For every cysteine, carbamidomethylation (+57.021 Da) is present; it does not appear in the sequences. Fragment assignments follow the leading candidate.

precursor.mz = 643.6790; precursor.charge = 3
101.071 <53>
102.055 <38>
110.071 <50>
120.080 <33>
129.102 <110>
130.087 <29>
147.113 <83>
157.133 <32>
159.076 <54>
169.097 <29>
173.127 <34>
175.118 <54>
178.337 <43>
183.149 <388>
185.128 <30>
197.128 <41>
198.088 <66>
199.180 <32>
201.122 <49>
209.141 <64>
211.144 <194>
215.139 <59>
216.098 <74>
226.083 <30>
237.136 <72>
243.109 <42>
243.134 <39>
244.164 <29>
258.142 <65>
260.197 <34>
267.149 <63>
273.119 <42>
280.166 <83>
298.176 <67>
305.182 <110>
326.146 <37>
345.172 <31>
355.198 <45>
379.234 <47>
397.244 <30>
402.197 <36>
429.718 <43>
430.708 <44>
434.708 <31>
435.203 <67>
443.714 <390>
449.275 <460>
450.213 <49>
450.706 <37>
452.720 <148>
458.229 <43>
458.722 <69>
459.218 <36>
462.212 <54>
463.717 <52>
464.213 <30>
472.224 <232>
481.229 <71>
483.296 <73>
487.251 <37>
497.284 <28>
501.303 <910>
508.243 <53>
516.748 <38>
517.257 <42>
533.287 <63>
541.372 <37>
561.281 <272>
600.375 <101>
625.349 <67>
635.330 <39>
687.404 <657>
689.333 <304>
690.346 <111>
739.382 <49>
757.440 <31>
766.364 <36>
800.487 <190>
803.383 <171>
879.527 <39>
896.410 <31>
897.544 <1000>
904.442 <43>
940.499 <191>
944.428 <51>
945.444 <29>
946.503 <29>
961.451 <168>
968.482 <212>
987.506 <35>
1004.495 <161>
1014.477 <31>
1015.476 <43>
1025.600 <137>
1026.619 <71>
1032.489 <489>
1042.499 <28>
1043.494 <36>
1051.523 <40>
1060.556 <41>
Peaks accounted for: 897.544 [y9]; 501.303 [y5]; 687.404 [y7]; 1032.489 [b10]; 449.275 [y9(2+)]; 443.714 [b8-H2O(2+)]; 183.149 [internal-PI-CO]; 689.333 [b6]; 561.281 [b5]; 472.224 [b9-H2O(2+)]; 211.144 [internal-PI]; 800.487 [y8]; 803.383 [b7]; 961.451 [b9]; 1004.495 [a10]; 452.720 [b8(2+)]; 1025.600 [y11]; 305.182 [y3]; 129.102 [y1-H2O]; 600.375 [y6]; 280.166 [internal-PIS-H2O]; 147.113 [y1]; 216.098 [internal-NT]; 483.296 [y5-H2O]; 481.229 [b9(2+)]; 298.176 [internal-PIS]; 198.088 [internal-NT-H2O]; 258.142 [internal-VGT]; 533.287 [a5]; 159.076 [internal-TG]; 462.212 [b4]; 101.071 [Q immonium]; 944.428 [b9-NH3]; 201.122 [internal-TV]; 739.382 [b7-CH4SO]; 355.198 [internal-PVGT]; 273.119 [internal-NTG]; 243.109 [internal-QN]; 197.128 [internal-VP]; 879.527 [y9-H2O]; 516.748 [b10(2+)]; 402.197 [b7(2+)]; 173.127 [internal-TV-CO]; 345.172 [b6(2+)]; 1014.477 [b10-H2O]; 397.244 [internal-PISV]; 130.087 [y1-NH3]; 169.097 [internal-AP]; 497.284 [b5-CH4SO]
ID: RGM(ox)TVQNTGAPISVPVGTK (almost certain)
Modifications: oxidation on M3 | Elemental formula: C81H141N25O27S | Calculated monoisotopic mass: 1928.0149 Da | Matched intensity: 76% | Bond coverage: 13 of 18 | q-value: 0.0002 | Organism: Vibrio cholerae | Measured neutral mass: 1928.015 Da

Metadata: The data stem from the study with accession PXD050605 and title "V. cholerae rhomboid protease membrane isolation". The origin of the sample is Vibrio cholerae O1 biovar El Tor str. N16961. Conditions of this sample: strain: N16961; material: membrane fraction; fraction: gel band 10. enzyme=trypsin. Mass spectrometer used: Orbitrap Fusion Lumos.